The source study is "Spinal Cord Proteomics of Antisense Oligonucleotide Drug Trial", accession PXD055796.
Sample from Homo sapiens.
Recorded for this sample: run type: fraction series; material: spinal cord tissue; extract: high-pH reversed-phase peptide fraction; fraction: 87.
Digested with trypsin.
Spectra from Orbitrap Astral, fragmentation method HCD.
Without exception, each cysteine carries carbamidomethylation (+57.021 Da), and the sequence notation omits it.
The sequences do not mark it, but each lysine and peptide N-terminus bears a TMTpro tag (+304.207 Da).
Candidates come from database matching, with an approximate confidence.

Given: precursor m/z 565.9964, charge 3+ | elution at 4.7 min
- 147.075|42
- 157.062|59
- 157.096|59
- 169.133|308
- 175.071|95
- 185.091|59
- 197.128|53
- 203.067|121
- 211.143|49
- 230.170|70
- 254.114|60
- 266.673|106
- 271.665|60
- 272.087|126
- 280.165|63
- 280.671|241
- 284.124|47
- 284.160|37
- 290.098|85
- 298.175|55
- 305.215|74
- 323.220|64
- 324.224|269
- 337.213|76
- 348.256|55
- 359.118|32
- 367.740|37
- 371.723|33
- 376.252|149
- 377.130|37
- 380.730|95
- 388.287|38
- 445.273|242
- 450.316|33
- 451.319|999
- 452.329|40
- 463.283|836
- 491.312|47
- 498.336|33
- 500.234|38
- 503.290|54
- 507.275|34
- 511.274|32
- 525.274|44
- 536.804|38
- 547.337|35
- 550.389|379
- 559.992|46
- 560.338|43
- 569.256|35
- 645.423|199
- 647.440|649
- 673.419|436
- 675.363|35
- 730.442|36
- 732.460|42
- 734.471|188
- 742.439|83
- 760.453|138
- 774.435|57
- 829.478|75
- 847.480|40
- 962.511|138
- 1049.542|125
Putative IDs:
  ASPLSSDSPVK (very high)
Mods: only the fixed ones; Elemental formula: C62[13C]14H128N14[15N]4O24; Mass error: -1.5 ppm; Intensity explained: 82%; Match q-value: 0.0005; From protein: C2 domain-containing protein 2 (C2CD2, Q9Y426); Residues: 434-444; Organism: Homo sapiens; Measured neutral mass: 1694.967 Da
Fragment assignments:
* 451.319 = y1
* 550.389 = y2
* 647.440 = y3
* 324.224 = y3++
* 734.471 = y4
* 367.740 = y4++
* 376.252 = b1
* 463.283 = b2
* 560.338 = b3
* 673.419 = b4
* 760.453 = b5
* 847.480 = b6
* 962.511 = b7
* 1049.542 = b8
* 445.273 = b2-H2O
* 742.439 = b5-H2O
* 829.478 = b6-H2O
* 348.256 = a1
* 645.423 = a4
* 732.460 = a5
* 559.992 = p-H2O+++
* 147.075 = internal SS-CO
* 157.062 = internal SS-H2O
* 157.096 = internal SP-CO
* 169.133 = internal PV-CO
* 175.071 = internal SS
* 185.091 = internal SP
* 197.128 = internal PV
* 203.067 = internal SD
* 211.143 = internal PL
* 272.087 = internal SSD-H2O
* 280.165 = internal SPL-H2O
* 284.160 = internal SPV
* 290.098 = internal SSD
* 298.175 = internal SPL
* 377.130 = internal SSDS
* 500.234 = internal PLSSD
* 305.215 = tag ion